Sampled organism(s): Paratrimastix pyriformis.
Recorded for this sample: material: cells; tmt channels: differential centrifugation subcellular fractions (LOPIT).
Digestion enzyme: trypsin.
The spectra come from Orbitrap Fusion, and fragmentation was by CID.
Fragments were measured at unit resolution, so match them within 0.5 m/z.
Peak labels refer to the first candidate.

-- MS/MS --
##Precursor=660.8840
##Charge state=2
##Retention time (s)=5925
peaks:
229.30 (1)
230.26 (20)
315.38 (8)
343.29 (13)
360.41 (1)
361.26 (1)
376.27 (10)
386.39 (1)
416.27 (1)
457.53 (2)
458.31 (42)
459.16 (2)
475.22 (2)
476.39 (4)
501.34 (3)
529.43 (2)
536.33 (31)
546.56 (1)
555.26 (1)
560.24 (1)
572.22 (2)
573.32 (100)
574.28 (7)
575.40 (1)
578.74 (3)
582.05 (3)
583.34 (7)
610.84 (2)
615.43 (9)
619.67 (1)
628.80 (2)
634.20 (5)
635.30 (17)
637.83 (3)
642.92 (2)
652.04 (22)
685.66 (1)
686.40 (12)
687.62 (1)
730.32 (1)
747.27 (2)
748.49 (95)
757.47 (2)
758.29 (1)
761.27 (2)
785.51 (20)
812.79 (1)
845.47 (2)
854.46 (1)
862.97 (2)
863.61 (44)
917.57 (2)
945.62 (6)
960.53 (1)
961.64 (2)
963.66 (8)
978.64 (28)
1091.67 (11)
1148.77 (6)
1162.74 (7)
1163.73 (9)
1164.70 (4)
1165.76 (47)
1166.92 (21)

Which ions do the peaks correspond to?
y1 at 376.27, y2 at 536.33, y3 at 635.30, y4 at 748.49, y5 at 863.61, y6 at 978.64, b1 at 343.29, b2 at 458.31, b3 at 573.32, b4 at 686.40, b5 at 785.51, b6 at 945.62, a1 at 315.38, a5 at 757.47, precursor-H2O^2 at 652.04, b2 13C at 459.16, b3 13C at 574.28

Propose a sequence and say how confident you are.
1) [TMT6plex]-IDDLVC[Carbamidomethyl]K[TMT6plex] (0.99)

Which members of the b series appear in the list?
b1, b2, b3, b4, b5 and b6.